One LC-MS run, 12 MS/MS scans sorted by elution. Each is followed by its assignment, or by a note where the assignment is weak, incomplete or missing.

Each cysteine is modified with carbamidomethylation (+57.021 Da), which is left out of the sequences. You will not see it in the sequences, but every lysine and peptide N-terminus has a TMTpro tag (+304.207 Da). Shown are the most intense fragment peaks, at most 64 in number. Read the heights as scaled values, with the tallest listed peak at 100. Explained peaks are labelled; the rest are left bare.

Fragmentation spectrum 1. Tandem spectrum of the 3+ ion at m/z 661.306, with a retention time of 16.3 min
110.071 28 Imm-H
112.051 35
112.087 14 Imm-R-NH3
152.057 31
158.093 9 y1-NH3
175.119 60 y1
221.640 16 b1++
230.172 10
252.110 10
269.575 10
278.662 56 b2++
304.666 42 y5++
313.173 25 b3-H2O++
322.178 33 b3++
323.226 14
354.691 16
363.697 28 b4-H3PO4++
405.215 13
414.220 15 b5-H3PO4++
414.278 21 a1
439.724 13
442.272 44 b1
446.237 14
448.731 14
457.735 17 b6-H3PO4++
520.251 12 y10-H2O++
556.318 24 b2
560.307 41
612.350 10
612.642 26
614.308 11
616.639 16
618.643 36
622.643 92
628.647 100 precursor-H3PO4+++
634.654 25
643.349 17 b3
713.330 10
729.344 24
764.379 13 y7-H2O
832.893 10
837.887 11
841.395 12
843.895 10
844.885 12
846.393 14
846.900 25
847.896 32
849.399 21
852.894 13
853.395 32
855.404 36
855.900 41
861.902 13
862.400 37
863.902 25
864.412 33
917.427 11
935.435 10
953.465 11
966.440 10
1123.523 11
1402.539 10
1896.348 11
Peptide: HNST(ph)TSSTSSGGYRR (tentative) / HNSTTSSTSS(ph)GGYRR (doubtful) / HNSTTS(ph)STSSGGYRR (doubtful) / HNSTTSSTS(ph)SGGYRR (doubtful)

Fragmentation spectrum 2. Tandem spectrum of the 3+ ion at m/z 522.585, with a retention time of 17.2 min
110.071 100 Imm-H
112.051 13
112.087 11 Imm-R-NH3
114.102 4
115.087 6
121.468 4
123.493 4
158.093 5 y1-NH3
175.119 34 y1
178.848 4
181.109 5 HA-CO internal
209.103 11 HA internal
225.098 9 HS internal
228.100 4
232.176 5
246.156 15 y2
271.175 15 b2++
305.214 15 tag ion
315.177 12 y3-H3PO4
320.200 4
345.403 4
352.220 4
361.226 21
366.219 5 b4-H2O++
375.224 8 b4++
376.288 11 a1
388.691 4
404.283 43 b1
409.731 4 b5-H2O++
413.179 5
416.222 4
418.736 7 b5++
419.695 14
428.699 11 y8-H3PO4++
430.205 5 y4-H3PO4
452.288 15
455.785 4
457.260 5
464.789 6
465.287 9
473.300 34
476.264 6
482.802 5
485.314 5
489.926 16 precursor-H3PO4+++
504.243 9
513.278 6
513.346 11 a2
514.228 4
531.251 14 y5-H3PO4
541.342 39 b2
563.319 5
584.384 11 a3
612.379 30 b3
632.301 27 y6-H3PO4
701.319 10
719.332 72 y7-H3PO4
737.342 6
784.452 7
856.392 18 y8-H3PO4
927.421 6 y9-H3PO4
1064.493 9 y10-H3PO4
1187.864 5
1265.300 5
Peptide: VHAHSTTDS(ph)AR (confident)
Modifications: phosphorylation on S9
Intensity explained: 70%
Cleavages seen: 7 of 10

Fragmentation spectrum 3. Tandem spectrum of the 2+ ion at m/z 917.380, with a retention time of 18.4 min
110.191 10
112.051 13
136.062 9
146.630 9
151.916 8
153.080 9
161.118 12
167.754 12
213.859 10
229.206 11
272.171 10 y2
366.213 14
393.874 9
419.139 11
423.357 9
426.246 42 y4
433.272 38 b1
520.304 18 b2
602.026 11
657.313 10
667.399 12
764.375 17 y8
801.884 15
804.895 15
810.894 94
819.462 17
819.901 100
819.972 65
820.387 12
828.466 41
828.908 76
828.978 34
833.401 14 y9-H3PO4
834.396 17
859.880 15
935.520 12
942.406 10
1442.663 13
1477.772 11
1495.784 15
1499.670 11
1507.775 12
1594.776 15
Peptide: QSS(ph)TDS(ph)SGGHPGPR (tentative) / QSST(ph)DS(ph)SGGHPGPR (doubtful)

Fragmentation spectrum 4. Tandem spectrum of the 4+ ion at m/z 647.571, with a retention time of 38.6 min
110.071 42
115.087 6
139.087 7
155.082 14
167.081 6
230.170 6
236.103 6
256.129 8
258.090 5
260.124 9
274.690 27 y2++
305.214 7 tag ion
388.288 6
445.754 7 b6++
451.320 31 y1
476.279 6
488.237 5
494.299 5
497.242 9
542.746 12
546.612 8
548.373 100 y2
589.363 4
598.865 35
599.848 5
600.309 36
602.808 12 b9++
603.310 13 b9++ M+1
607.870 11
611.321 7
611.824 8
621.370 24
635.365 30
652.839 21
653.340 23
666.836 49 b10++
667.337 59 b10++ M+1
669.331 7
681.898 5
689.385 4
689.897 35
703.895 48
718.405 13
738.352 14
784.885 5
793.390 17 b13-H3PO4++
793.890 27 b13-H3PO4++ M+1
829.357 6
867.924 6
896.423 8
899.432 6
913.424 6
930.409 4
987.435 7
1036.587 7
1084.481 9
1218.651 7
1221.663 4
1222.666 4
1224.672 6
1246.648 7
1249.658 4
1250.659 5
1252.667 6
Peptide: STSGPRPGCQPSS(ph)PCVPK (leaning) / STSGPRPGCQPS(ph)SPCVPK (doubtful)

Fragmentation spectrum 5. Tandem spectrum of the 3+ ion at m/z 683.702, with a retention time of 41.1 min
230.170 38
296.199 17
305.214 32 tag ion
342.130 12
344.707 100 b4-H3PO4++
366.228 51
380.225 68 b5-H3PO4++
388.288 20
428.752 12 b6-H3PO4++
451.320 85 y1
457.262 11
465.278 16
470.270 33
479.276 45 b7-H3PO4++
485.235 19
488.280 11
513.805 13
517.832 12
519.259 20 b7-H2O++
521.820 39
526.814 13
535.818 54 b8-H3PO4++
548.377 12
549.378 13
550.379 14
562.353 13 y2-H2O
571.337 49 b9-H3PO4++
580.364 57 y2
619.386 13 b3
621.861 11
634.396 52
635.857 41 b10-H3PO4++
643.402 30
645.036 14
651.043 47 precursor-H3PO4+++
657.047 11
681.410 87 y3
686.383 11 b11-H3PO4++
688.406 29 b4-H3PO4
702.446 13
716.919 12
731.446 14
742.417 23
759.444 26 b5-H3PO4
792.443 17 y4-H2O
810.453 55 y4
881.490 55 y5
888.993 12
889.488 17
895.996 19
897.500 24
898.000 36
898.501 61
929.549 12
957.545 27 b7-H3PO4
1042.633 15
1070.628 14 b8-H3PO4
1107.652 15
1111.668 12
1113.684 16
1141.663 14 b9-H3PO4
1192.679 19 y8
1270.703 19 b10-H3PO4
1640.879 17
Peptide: RSAS(ph)APTLAETEK (confident)
Modifications: phosphorylation on S4
Intensity explained: 56%
Cleavages seen: 7 of 12

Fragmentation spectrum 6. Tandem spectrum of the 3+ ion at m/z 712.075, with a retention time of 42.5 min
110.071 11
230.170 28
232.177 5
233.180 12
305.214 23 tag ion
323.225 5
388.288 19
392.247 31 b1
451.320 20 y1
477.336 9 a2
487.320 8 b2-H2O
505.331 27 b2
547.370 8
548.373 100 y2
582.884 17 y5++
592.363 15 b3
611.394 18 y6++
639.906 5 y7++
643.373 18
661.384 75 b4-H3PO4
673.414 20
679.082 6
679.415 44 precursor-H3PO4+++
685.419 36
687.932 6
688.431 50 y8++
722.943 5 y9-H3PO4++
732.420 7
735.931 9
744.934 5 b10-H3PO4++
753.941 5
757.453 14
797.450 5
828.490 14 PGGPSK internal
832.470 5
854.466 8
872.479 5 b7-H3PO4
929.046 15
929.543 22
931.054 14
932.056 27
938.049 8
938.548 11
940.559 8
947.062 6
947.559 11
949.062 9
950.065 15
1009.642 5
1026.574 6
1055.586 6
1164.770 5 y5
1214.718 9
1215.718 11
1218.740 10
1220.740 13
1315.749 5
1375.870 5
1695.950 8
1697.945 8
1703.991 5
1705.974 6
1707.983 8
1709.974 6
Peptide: SLSS(ph)PGGPSKPK (confident)
Modifications: phosphorylation on S4
Intensity explained: 50%
Cleavages seen: 9 of 11

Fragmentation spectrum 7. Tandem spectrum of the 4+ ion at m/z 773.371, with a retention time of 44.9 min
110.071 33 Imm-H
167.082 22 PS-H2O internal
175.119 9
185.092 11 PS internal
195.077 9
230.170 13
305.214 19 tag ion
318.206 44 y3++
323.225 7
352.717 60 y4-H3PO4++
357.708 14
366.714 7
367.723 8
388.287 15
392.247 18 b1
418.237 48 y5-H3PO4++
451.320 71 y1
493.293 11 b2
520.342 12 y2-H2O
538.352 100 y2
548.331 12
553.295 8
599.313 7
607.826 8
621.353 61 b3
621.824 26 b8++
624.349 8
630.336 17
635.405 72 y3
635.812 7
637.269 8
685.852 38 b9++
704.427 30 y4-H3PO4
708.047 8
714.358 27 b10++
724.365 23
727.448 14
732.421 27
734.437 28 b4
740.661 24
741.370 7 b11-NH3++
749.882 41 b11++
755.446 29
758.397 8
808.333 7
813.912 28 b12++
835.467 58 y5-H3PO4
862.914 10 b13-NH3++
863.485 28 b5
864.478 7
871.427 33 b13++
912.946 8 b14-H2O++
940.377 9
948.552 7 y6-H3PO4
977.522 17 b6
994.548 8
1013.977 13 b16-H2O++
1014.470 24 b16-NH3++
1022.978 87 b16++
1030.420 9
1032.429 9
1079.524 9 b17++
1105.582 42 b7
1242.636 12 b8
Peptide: STQIENQHQGAQDTSDLMS(ph)PSK (confident)
Modifications: phosphorylation on S19
Intensity explained: 77%
Cleavages seen: 18 of 21

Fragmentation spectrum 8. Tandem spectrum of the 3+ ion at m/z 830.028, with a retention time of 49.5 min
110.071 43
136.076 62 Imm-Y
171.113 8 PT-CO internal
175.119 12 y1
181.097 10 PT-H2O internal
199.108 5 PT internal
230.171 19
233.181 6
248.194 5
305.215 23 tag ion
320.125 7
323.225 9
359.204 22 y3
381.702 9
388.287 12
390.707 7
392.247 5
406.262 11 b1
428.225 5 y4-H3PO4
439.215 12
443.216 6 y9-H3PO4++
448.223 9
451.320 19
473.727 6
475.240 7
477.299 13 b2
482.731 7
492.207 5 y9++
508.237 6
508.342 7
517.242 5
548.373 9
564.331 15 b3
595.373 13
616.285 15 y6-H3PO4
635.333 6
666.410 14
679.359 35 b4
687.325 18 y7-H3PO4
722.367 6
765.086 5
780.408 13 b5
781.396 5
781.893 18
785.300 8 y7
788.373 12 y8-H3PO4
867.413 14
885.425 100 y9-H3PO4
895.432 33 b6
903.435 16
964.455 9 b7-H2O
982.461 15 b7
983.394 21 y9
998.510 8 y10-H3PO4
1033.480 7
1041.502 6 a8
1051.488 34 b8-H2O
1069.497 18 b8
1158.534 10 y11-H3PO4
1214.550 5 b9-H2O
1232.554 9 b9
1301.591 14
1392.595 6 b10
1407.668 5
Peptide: TASDTDSSYCIPTAGMS(ph)PSR (confident)
Modifications: phosphorylation on S17
Intensity explained: 63%
Cleavages seen: 14 of 19

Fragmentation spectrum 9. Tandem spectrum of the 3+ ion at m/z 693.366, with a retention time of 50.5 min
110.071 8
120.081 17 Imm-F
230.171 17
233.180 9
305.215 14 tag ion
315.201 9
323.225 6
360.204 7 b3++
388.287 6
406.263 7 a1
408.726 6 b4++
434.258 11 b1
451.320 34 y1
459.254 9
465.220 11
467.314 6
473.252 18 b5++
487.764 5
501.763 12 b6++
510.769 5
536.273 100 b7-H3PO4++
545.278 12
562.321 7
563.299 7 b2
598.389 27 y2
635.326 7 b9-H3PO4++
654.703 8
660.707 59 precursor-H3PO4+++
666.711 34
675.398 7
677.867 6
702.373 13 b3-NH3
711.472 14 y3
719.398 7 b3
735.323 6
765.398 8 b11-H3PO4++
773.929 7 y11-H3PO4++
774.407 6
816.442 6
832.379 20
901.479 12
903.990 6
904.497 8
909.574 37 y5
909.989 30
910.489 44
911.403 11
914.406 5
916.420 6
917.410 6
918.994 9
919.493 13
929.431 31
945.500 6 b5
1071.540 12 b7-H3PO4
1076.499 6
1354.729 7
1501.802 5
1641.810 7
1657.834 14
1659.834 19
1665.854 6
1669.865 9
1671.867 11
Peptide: EERPEGS(ph)PTLFK (confident)
Modifications: phosphorylation on S7
Intensity explained: 48%
Cleavages seen: 10 of 11

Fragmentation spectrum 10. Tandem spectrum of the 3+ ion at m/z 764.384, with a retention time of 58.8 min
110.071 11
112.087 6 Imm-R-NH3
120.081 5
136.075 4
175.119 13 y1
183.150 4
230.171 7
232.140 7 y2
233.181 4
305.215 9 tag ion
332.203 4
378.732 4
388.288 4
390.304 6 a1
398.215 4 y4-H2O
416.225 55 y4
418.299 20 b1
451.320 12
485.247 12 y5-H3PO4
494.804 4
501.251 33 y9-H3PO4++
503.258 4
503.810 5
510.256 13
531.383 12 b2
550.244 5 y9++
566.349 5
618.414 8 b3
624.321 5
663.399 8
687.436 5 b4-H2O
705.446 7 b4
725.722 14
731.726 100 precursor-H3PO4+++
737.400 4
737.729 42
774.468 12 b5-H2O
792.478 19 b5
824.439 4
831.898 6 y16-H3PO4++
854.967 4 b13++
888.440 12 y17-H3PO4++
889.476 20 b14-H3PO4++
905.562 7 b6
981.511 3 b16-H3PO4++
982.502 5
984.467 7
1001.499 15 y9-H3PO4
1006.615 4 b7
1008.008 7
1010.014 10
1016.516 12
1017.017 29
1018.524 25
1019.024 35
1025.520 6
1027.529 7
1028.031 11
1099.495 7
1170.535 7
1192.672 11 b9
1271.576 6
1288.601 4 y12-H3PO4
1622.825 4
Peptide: LLSSSLTADCSLRS(ph)PSGR (fairly confident)
Modifications: phosphorylation on S14
Intensity explained: 55%
Cleavages seen: 12 of 17

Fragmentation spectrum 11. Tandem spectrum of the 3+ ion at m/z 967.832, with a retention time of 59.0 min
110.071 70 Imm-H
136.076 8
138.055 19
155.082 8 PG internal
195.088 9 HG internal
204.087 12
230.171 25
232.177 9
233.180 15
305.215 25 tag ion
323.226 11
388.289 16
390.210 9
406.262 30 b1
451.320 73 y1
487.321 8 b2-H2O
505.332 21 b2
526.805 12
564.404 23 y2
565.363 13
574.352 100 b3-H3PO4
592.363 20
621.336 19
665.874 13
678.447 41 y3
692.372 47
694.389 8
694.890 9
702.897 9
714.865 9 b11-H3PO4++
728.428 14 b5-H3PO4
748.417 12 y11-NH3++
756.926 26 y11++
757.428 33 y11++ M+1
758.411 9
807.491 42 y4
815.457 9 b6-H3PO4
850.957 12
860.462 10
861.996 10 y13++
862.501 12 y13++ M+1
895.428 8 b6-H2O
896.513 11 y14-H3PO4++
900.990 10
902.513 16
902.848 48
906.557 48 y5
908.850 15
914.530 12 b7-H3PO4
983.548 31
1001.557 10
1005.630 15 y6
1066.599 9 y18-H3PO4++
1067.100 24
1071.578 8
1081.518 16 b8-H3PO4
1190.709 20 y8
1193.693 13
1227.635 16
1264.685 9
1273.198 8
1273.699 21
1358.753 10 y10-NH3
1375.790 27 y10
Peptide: TVS(ph)PGSVS(ph)PIHGQGQVVENLK (fairly confident)
Modifications: phosphorylation on S3 and phosphorylation on S8
Intensity explained: 59%
Cleavages seen: 12 of 20

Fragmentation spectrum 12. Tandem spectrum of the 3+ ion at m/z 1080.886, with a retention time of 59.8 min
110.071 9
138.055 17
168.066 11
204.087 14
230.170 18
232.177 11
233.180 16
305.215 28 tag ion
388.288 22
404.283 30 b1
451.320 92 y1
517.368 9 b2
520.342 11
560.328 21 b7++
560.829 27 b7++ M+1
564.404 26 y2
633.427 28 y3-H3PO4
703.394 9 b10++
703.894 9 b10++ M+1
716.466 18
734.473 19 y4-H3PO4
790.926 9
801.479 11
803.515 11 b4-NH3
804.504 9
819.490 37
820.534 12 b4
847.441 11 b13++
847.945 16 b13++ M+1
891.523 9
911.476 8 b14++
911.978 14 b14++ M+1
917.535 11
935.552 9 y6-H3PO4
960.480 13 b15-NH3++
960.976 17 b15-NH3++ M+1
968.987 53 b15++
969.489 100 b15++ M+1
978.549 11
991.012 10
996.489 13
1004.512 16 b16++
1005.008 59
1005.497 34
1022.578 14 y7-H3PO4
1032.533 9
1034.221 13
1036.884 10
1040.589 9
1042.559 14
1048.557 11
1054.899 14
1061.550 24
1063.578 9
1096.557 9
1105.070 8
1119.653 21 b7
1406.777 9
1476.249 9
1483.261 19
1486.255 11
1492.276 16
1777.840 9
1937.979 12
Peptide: VLFRPSDTANSSNQDALSSNTS(ph)LK (fairly confident)
Modifications: phosphorylation on S22
Intensity explained: 52%
Cleavages seen: 11 of 23

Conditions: In terms of species, the sample is from Homo sapiens. The sample: strain: HEC-50B; material: cells; time: 12 days culture; extract: phosphopeptides (Fe-NTA enrichment); mixed conditions: wild type and MAPK14 knockout, 2D monolayer and 3D spheroid; fraction: 2. Digest: trypsin. The peptide ions were fragmented by HCD; the mass spectrometer was Orbitrap Exploris 480.